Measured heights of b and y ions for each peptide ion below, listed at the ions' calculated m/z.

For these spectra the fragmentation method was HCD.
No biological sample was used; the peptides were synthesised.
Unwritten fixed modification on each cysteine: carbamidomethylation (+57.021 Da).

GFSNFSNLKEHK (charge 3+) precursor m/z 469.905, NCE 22
147.113 3 y1+
205.097 13 b2+
284.172 3 y2+
292.129 4 b3+
406.172 1 b4+
428.238 3 y7++
501.772 11 y8++
558.793 21 y9++
602.309 100 y10++
855.468 1 y7+

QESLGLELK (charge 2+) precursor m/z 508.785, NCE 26
147.113 12 y1+
258.108 11 b2+
260.197 24 y2+
336.718 3 y6++
345.140 2 b3+
380.234 4 y7++
389.239 15 y3+
502.324 10 y4+
559.345 100 y5+
672.429 15 y6+
757.373 1 b7+
759.461 47 y7+
870.457 2 b8+
888.504 6 y8+

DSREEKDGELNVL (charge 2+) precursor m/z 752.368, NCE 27
132.102 3 y1+
231.170 8 y2+
345.213 4 y3+
359.167 4 b3+
458.297 3 y4+
488.210 5 b4+
523.723 10 b9++
580.265 31 b10++
617.253 19 b5+
637.286 59 b11++
686.821 100 b12++
694.854 51 y12++
745.348 14 b6+
860.374 17 b7+
1016.526 3 y9+
1046.438 19 b9+
1159.523 14 b10+
1273.566 5 b11+

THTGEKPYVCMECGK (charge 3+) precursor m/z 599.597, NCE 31
147.113 7 y1+
204.134 10 y2+
239.114 100 b2+
340.162 12 b3+
364.165 21 y3+
376.190 2 b7++
392.643 1 y6++
457.722 5 b8++
507.256 5 b9++
526.226 6 b5+
572.235 13 y9++
587.271 2 b10++
624.248 15 y5+
636.283 14 y10++
654.321 4 b6+
729.315 18 y12++
779.839 58 y13++
784.279 46 y6+
883.347 25 y7+
1013.505 2 b9+
1046.410 11 y8+
1143.463 41 y9+

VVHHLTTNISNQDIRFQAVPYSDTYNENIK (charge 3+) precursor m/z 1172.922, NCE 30
147.113 13 y1+
260.197 17 y2+
336.203 100 b3+
374.240 13 y3+
473.262 39 b4+
586.346 40 b5+
617.325 17 y5+
780.389 12 y6+
881.436 24 y7+
902.484 16 b8+
1029.518 58 y17++
1038.043 23 b18++
1087.577 46 b19++
1343.611 60 y11+
1415.686 12 y24++
1450.720 12 b25++
1459.729 28 b13+
1466.210 25 y25++
1522.752 37 y26++
1591.281 14 y27++

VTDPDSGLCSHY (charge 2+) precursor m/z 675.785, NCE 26
182.081 1 y1+
201.123 28 b2+
316.150 20 b3+
319.140 4 y2+
368.658 1 y6++
406.172 5 y3+
412.174 1 y7++
413.203 1 b4+
469.687 1 y8++
518.214 100 y9++
528.230 2 b5+
566.203 10 y4+
575.727 43 y10++
585.248 3 b11++
615.262 2 b6+
626.251 5 y11++
672.284 1 b7+
679.287 3 y5+
736.308 10 y6+
785.368 1 b8+
823.340 12 y7+
938.367 8 y8+
945.398 1 b9+
1032.430 1 b10+
1035.420 48 y9+
1150.447 22 y10+
1169.489 1 b11+
1251.495 5 y11+

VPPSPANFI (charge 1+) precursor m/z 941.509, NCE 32
197.128 12 b2+
279.170 1 y2+
294.181 2 b3+
381.213 5 b4+
393.213 3 y3+
464.250 1 y4+
478.266 2 b5+
549.303 3 b6+
561.303 35 y5+
648.335 4 y6+
663.346 4 b7+
745.388 15 y7+
810.414 7 b8+
842.441 100 y8+

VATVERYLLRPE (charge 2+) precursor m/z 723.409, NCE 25
148.060 3 y1+
171.113 4 b2+
245.113 29 y2+
272.160 4 b3+
401.214 7 y3+
473.777 39 y7++
514.298 3 y4+
601.356 100 b10++
627.382 3 y5+
649.883 5 b11++
656.373 5 b6+
790.446 6 y6+
932.520 4 b8+
1045.604 5 b9+

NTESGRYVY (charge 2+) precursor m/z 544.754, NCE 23
182.081 49 y1+
216.098 66 b2+
281.150 7 y2+
323.151 1 b6++
345.140 10 b3+
404.683 16 b7++
437.209 2 y7++
444.213 2 y3+
454.217 23 b8++
487.733 15 y8++
600.314 2 y4+
645.295 5 b6+
657.336 22 y5+
744.367 82 y6+
808.358 23 b7+
873.410 100 y7+
907.427 42 b8+
974.458 4 y8+

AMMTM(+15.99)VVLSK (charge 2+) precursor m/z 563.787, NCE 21
147.113 8 y1+
203.085 65 b2+
234.145 25 y2+
334.125 10 b3+
347.229 26 y3+
397.228 4 y7++
435.173 5 b4+
446.297 10 y4+
462.748 92 y8++
528.269 21 y9++
545.366 10 y5+
582.208 3 b5+
681.277 7 b6+
692.401 15 y6+
780.345 11 b7+
793.449 57 y7+
893.429 8 b8+
924.489 100 y8+
980.461 4 b9+
1055.530 1 y9+

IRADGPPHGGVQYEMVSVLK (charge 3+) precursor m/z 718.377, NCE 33
147.113 34 y1+
260.197 30 y2+
270.192 1 b2+
305.669 41 b6++
354.195 6 b7++
359.265 5 y3+
422.725 24 b8++
446.297 16 y4+
451.236 21 b9++
456.257 38 b4+
479.746 49 b10++
513.278 60 b5+
529.281 20 b11++
545.366 5 y5+
593.310 53 b12++
610.331 15 b6+
674.841 23 b13++
676.406 6 y6+
707.383 5 b7+
739.363 100 b14++
804.883 50 b15++
844.442 17 b8+
849.438 7 y16++
854.417 19 b16++
897.933 17 b17++
901.464 2 b9+
942.470 3 y18++
958.485 2 b10+
968.512 12 y8+
1004.009 2 b19++
1057.554 7 b11+
1096.571 12 y9+
1185.612 2 b12+
1195.639 3 y10+
1252.661 7 y11+
1309.682 17 y12+
1543.794 2 y14+

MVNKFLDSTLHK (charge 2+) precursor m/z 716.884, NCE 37
147.113 32 y1+
231.116 57 b2+
284.172 100 y2+
345.159 19 b3+
397.256 22 y3+
585.336 39 y5+
620.323 21 b5+
700.362 32 y6+
813.446 41 y7+
848.433 8 b7+
960.515 65 y8+
1088.610 15 y9+
1202.653 10 y10+